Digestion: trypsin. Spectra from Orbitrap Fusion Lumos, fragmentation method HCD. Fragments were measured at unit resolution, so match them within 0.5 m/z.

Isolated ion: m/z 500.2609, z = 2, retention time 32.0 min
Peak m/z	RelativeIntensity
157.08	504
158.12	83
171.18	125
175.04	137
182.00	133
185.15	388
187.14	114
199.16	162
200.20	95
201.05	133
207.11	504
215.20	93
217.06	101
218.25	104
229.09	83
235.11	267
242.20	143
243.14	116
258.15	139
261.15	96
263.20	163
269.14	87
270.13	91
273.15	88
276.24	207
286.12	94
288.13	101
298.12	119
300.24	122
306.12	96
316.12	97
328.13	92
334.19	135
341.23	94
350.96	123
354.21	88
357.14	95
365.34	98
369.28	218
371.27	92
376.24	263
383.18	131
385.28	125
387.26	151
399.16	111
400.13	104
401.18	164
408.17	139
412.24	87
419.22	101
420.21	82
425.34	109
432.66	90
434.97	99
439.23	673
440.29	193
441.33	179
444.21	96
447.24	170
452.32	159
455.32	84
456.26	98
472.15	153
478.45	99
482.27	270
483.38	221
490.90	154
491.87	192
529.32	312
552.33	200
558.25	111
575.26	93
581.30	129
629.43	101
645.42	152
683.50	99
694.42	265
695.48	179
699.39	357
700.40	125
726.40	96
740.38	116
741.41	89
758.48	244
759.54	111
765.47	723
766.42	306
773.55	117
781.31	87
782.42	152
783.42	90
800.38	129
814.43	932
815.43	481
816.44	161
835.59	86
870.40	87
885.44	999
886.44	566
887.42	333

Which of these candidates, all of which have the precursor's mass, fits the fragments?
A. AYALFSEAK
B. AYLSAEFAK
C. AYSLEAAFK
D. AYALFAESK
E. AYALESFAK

Option E.

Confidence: confident
Labelled peaks:
- 207.11: a2
- 217.06: b2-H2O
- 218.25: y2
- 235.11: b2
- 288.13: b3-H2O
- 306.12: b3
- 365.34: y3
- 419.22: b4
- 452.32: y4
- 581.30: y5
- 694.42: y6
- 765.47: y7
- 766.42: y7 iso1
- 782.42: b7
- 783.42: b7 iso1